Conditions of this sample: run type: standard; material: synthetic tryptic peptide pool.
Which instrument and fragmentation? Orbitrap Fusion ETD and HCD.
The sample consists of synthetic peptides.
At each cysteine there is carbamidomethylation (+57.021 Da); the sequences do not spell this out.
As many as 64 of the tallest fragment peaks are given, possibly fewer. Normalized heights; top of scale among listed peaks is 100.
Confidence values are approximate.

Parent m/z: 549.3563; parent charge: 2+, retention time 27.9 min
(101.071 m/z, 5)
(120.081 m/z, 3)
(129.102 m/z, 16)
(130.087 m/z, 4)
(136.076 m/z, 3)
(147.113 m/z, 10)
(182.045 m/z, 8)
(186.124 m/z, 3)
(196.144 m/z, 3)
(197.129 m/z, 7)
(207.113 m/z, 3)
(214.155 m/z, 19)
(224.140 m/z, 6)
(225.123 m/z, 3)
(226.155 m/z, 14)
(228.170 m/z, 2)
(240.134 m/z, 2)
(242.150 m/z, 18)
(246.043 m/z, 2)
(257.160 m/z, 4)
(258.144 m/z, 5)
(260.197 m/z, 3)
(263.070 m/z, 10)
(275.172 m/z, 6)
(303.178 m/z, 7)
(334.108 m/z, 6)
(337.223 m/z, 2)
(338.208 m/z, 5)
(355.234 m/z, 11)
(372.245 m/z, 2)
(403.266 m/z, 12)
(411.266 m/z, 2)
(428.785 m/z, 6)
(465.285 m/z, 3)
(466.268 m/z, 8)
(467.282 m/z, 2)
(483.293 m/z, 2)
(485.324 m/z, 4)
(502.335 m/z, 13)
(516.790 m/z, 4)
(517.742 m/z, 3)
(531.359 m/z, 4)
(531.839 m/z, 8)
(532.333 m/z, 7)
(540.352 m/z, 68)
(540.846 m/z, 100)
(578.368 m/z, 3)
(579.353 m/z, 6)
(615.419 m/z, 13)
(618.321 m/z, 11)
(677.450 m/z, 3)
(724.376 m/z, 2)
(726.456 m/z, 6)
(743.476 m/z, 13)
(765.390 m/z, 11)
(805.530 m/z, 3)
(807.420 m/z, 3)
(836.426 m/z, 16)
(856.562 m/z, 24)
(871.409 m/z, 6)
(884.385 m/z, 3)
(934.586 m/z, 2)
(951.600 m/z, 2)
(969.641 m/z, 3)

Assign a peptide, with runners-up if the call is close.
QLLQIVKQK
Assignment confidence: confident, 99%

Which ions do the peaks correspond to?
101.07 = a1; 129.10 = y1-18; 130.09 = y1-17; 147.11 = y1; 214.16 = a2; 224.14 = b2-18; 225.12 = b2-17; 228.17 = internal VK; 242.15 = b2; 257.16 = y2-18; 258.14 = y2-17; 275.17 = y2; 337.22 = b3-18; 338.21 = b3-17; 355.23 = b3; 372.25 = y6^2; 403.27 = y3; 428.79 = y7^2; 465.29 = b4-18; 466.27 = b4-17; 483.29 = b4; 485.32 = y8^2; 502.34 = y4; 540.35 = precursor-18^2; 540.85 = precursor-17^2; 578.37 = b5-18; 579.35 = b5-17; 615.42 = y5; 726.46 = y6-17; 743.48 = y6; 805.53 = b7-18; 856.56 = y7; 951.60 = b8; 969.64 = y8
Probably co-isolated: DM(ox)AFSIDQR, charge 2, m/z 549.75; its peaks: 263.07 = b2; 303.18 = y2; 334.11 = b3; 618.32 = y5; 765.39 = y6; 836.43 = y7